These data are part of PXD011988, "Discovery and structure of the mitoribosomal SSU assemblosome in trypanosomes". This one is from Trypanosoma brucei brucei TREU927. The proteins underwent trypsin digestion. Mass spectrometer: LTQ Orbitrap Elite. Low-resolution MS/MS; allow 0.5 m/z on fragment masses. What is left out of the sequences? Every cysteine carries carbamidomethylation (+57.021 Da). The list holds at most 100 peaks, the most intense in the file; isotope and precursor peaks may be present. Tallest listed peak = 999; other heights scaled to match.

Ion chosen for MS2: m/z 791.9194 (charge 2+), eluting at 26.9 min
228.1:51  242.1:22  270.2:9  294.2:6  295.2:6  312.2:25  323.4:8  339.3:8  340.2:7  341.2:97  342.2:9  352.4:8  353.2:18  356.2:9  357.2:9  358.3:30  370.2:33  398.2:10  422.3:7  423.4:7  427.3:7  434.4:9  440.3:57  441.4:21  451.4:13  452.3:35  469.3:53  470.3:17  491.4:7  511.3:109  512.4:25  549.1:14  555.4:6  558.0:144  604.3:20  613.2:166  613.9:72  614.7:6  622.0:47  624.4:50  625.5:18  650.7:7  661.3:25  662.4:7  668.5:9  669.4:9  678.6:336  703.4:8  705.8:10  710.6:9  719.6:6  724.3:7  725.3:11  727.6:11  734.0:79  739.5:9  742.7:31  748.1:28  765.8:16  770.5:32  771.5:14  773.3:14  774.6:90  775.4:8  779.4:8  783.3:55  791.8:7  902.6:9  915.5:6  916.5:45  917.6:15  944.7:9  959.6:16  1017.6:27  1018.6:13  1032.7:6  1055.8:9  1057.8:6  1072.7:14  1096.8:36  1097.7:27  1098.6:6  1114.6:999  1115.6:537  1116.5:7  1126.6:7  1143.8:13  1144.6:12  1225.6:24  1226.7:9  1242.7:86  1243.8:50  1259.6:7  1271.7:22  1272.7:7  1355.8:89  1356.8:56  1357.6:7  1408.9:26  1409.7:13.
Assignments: b2+ 228.1 | y2+ 312.2 | b3+ 341.2 | y3+ 440.3 | b4-NH3+ 452.3 | b4+ 469.3 | b4+ 13C 470.3 | y4+ 511.3 | y4+ 13C 512.4 | y9++ 558.0 | y10-H2O++ 613.2 | y10++ 622.0 | y5+ 624.4 | y5+ 13C 625.5 | y11++ 678.6 | y6-NH3+ 770.5 | y6-NH3+ 13C 771.5 | y7+ 916.5 | y7+ 13C 917.6 | y8+ 1017.6 | y8+ 13C 1018.6 | y9-H2O+ 1096.8 | y9+ 1114.6 | y9+ 13C 1115.6 | y10-NH3+ 1225.6 | y10-NH3+ 13C 1226.7 | y10+ 1242.7 | b11+ 1271.7 | b11+ 13C 1272.7 | y11+ 1355.8 | y11+ 13C 1356.8 | b12+ 1408.9 | b12+ 13C 1409.7
Putative peptide: VQLQPTEYLAQHR
Match confidence: confident, 99%
Modified residues: none | Elemental formula: C70H111N21O21 | Calculated mass: 1581.8263 Da | Precursor mass error: -1.3 ppm | Explained intensity: 76% | Cleavages seen: 10 of 12 | Protein: Uncharacterized protein (Tb10.70.5970, Q38C55) | Position in protein: 54-66 | Protein's organism: Trypanosoma brucei | Observed mass: 1581.824 Da | Stretches of unproven order: V1-Q2, E7-Y8